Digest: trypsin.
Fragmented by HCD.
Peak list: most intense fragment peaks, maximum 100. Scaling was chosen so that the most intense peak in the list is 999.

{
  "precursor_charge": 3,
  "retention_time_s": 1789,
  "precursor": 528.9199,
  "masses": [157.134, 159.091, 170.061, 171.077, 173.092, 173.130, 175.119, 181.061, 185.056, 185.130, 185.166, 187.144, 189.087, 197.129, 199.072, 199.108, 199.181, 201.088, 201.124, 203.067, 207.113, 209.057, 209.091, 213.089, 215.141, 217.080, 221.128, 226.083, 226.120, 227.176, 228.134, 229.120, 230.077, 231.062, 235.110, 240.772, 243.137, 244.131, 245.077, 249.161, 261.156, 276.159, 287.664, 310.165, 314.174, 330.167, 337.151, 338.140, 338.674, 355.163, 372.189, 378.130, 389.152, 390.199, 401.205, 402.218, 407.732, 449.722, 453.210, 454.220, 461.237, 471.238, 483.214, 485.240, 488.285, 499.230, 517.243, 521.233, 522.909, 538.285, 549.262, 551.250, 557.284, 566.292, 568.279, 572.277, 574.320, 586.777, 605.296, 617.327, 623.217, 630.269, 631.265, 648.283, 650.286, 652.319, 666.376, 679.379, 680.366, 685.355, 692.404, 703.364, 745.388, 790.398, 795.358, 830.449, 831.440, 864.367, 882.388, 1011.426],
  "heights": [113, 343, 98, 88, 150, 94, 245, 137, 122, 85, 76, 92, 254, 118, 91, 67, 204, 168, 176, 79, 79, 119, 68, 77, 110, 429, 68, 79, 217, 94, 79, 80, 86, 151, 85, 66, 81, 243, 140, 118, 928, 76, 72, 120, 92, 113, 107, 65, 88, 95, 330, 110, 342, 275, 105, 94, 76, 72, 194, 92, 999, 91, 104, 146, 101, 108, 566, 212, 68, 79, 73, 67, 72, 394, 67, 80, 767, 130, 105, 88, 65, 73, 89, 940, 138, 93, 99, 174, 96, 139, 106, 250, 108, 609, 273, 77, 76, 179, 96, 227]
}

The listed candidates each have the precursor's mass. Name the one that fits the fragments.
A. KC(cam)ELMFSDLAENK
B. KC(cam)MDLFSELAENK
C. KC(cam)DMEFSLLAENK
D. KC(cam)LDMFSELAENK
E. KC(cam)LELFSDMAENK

Selected: D, KC(cam)LDMFSELAENK. The matched b and y ions number 6 for A, 11 for B, 6 for C, 13 for D and 4 for E.

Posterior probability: 99%
Assigned peaks: 157.134 [int. LA-CO] | 173.092 [int. AE-CO] | 185.130 [int. LA] | 189.087 [int. SE-CO] | 199.072 [int. SE-H2O] | 201.088 [int. AE] | 201.124 [int. LD-CO] | 207.113 [int. FS-CO] | 217.080 [int. SE] | 229.120 [int. LD] | 235.110 [int. FS] | 244.131 [y2-NH3] | 261.156 [y2] | 287.664 [y5++] | 314.174 [int. ELA] | 330.167 [int. SEL] | 372.189 [y3-H2O] | 389.152 [int. C(cam)LD] | 390.199 [y3] | 401.205 [int. SELA] | 402.218 [b3] | 461.237 [y4] | 499.230 [b4-H2O] | 517.243 [b4] | 522.909 [precursor-H2O+++] | 574.320 [y5] | 630.269 [b5-H2O] | 631.265 [b5-NH3] | 648.283 [b5] | 685.355 [y6-H2O] | 703.364 [y6] | 790.398 [y7] | 795.358 [b6] | 864.367 [b7-H2O] | 882.388 [b7] | 1011.426 [b8]